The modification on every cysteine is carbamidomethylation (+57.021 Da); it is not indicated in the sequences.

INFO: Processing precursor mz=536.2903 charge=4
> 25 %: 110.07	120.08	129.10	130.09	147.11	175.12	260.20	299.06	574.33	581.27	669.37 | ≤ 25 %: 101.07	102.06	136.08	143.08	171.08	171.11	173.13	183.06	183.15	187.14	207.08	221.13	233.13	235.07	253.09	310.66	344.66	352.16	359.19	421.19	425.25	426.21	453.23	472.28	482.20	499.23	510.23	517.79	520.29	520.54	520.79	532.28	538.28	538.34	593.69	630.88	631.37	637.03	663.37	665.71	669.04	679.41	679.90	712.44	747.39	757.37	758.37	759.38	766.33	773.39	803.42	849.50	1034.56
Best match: M[Oxidation]SEARPPPLLGQHTTHILK
Confidence: very likely
PTMs: oxidation on M1; Formula: C94H156N28O27S; Monoisotopic mass: 2141.1415 Da; Matched intensity: 54%; Bond coverage: 13 of 18; Protein's organism: Homo sapiens; Measured neutral mass: 2141.132 Da; Residues whose order the peaks leave open: A4-P6, G11-Q12, T14-H16
Peak annotations: imm H at 110.07 | y1-H2O at 129.10 | y1 at 147.11 | y2 at 260.20 | y1-NH3 at 130.09 | y10(2+) at 574.33 | imm E at 102.06 | y16(3+) at 593.69 | y6 at 712.44 | y7(2+) at 425.25 | y12(2+) M+1 at 679.90 | y12(2+) at 679.41 | y9(2+) at 517.79 | y18(3+) at 665.71 | precursor-CH4SO(4+) M+1 at 520.54 | y11(2+) at 630.88 | b2-CH4SO at 171.08 | imm Q at 101.07 | b6(2+) at 344.66 | a2 at 207.08 | y3(2+) at 187.14 | precursor-CH4SO(4+) at 520.29 | y7 at 849.50 | y9 at 1034.56 | precursor-CH4SO(4+) M+2 at 520.79 | b2 at 235.07

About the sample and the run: The sample was sourced from Homo sapiens. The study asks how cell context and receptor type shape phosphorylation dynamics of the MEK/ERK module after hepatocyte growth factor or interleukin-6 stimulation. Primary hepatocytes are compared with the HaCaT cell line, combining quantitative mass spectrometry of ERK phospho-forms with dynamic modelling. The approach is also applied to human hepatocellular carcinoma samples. The peptides come from proteins digested with trypsin. The spectra were recorded with HCD fragmentation.